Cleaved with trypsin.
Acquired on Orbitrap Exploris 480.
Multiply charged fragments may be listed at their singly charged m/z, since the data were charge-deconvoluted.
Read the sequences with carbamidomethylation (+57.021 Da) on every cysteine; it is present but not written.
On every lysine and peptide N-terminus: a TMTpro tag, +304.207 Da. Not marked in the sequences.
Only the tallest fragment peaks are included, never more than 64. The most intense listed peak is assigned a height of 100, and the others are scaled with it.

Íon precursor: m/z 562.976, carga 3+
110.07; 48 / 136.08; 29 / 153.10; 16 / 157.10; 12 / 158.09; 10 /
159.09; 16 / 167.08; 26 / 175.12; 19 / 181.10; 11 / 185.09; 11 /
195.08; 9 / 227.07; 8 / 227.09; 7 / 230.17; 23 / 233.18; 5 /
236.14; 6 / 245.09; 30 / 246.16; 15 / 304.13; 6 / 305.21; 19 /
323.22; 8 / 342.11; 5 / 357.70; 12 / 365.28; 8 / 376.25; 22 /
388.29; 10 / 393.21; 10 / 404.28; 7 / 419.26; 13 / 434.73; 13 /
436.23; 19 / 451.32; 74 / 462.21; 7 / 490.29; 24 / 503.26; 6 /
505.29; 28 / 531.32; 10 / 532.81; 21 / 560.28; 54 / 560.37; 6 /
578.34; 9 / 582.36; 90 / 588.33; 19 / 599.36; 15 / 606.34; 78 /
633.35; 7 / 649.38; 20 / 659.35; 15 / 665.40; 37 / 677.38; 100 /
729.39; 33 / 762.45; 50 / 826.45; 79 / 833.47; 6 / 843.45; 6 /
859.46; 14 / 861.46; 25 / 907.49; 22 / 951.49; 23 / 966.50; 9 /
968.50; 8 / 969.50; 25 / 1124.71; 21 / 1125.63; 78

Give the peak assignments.
y1 at 451.32, y2 at 582.36, y3 at 729.39, y4 at 826.45, b1 at 376.25, b2 at 505.29, b3 at 606.34, b4 at 677.38, b6 at 861.46, y3-CH4SO at 665.40, y4-CH4SO at 762.45, b3-H2O at 588.33, b6-H2O at 843.45, a3 at 578.34, a4 at 649.38, a6 at 833.47, intact tag at 305.21

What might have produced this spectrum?
AETAPSPM[+15.9949]MK
Assignment confidence: very likely

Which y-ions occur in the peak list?
y1, y2, y3 and y4.

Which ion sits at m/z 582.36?
m/z 582.36 represents y2, namely the last 2 residues (MK), charge 1+.

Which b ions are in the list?
b1, b2, b3, b4 and b6.

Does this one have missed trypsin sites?
No missed cleavages.